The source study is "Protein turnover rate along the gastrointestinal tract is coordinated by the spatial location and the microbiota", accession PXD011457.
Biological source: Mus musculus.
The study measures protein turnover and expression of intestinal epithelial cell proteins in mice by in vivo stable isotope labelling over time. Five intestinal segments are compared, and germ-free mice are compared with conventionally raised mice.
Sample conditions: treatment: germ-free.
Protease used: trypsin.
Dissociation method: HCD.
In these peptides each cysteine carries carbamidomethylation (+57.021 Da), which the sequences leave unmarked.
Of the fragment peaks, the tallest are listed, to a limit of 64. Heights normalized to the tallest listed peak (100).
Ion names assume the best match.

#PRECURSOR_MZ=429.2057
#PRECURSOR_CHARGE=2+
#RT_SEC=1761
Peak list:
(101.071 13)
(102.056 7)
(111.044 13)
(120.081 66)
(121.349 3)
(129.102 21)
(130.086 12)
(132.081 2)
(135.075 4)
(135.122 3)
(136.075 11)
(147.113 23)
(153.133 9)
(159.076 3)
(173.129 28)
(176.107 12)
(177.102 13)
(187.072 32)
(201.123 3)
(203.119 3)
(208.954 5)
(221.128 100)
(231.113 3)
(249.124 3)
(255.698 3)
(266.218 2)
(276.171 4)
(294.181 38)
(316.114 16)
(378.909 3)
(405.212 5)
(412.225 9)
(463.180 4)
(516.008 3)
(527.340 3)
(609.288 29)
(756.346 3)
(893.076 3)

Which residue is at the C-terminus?
Lysine, written K.

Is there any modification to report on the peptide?
No modification to report.

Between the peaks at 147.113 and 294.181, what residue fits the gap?
They sit 147.068 apart, and that matches phenylalanine (F) (residue mass 147.068).

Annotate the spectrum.
102.056: Imm-E, 120.081: Imm-F, 129.102: y1-18, 130.086: y1-17, 147.113: y1, 159.076: internal GE-28, 187.072: internal GE, 221.128: a2, 231.113: b2-18, 249.124: b2, 276.171: y2-18, 294.181: y2, 316.114: internal GEE, 405.212: y3-18, 463.180: internal FGEE, 609.288: y5

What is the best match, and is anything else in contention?
TFGEEFK (confidence 95%)

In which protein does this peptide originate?
Chloride anion exchanger (Slc26a3, Q9WVC8), residues 20 to 26.